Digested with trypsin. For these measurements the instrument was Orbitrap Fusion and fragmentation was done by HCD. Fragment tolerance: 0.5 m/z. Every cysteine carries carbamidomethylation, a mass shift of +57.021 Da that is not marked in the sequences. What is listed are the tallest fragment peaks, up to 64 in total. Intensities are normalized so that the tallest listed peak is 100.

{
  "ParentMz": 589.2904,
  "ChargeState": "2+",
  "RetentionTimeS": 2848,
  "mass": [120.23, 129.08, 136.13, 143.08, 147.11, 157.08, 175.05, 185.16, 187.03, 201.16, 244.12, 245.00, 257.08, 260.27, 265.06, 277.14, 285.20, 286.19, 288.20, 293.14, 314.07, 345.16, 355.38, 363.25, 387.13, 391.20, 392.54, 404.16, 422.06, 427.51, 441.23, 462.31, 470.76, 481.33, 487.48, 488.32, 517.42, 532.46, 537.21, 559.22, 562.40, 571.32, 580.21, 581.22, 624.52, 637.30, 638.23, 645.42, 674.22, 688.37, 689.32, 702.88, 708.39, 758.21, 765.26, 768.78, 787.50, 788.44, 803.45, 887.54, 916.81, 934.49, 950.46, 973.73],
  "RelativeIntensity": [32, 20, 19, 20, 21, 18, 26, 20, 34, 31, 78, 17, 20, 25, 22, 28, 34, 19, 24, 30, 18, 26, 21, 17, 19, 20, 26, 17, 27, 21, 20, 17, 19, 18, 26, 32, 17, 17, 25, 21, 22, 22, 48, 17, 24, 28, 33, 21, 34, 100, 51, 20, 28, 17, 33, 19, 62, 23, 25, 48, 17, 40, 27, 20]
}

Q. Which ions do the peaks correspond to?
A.
mz,ion
147.11,y1 +K
260.27,y2 +I
688.37,y6
787.50,y7 +V
934.49,y8 +F
532.46,y9^2 +E
244.12,b3 +GGE
391.20,b4 +F
803.45,b8
129.08,y1-H2O
363.25,a4
580.21,precursor-H2O^2
120.23,imm. F
689.32,y6 isotope
788.44,y7 isotope

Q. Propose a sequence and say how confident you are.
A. GGEFVTPDDIK (99%)

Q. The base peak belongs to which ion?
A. m/z 688.37 is labelled y6, which refers to the last 6 residues (TPDDIK), charge 1+.

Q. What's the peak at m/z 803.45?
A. The ion b8 gives the peak at m/z 803.45; it corresponds to the first 8 residues (GGEFVTPD), charge 1+.